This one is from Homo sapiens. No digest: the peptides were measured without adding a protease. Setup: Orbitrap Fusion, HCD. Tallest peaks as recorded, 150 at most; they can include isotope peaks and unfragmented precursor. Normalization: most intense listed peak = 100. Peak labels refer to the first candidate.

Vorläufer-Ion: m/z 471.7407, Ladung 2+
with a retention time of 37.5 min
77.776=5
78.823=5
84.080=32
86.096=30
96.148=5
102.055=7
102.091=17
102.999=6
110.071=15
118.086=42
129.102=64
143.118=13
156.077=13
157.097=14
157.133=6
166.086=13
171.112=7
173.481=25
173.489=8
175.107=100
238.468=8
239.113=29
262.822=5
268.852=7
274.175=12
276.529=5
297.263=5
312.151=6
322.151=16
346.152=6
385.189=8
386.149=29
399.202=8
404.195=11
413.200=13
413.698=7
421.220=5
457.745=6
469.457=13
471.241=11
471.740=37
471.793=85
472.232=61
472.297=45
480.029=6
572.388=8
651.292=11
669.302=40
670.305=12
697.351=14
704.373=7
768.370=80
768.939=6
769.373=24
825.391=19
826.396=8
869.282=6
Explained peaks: 175.11 [y2], 768.37 [b7], 118.09 [y1], 669.30 [b6], 471.74 [p(2+)], 239.11 [b2], 386.15 [b3], 769.37 [b7 iso1], 825.39 [b8], 322.15 [b3-CH4SO], 110.07 [imm. H], 157.10 [y2-H2O], 413.20 [b8(2+)], 274.18 [y3], 670.31 [b6 iso1], 404.20 [b8-H2O(2+)], 651.29 [b6-H2O], 826.40 [b8 iso1], 413.70 [b8(2+) iso1], 704.37 [b7-CH4SO]
First choice: THM(ox)PSVVGV
Match confidence: confident, 99%
PTMs: oxidation on M3; Elemental formula: C40H67N11O13S; Calculated monoisotopic mass: 941.4641 Da; Precursor mass error: +3.0 ppm; From protein: 26S proteasome non-ATPase regulatory subunit 1 (PSMD1, Q99460); Order not fixed by the main ion series: T1-H2, P4-V6